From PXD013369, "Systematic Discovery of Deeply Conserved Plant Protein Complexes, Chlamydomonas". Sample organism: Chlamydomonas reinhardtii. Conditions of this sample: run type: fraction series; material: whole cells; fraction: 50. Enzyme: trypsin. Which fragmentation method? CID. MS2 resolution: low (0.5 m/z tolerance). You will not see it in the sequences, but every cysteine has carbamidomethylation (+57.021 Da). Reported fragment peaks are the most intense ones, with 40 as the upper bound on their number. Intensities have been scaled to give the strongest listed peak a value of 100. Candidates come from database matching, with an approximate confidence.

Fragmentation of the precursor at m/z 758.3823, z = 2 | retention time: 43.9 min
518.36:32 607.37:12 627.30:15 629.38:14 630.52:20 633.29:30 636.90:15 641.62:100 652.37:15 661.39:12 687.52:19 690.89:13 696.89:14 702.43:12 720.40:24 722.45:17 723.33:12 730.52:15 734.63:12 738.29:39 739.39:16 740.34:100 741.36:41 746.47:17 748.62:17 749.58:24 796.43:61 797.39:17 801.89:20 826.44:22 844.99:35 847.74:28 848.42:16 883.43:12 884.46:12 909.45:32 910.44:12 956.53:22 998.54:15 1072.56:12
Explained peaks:
518.36 y4
607.37 b6
633.29 y5
652.37 y11^2+
702.43 b7-18
720.40 b7
749.58 prec-18^2+
796.43 y6
797.39 y6 13C
883.43 b8
909.45 y7
910.44 y7 13C
998.54 b9
1072.56 y8
Sequence: LVSSGYIYDPVM(ox)R [99%]
Intensity explained: 32%
Protein: Flagellar radial spoke protein 3 (RSP3, P12759)
Location: 260-272
Species: Chlamydomonas reinhardtii
Precursor neutral mass: 1514.750 Da
Order not shown by the fragments: L1-V2, S3-G5, P10-R13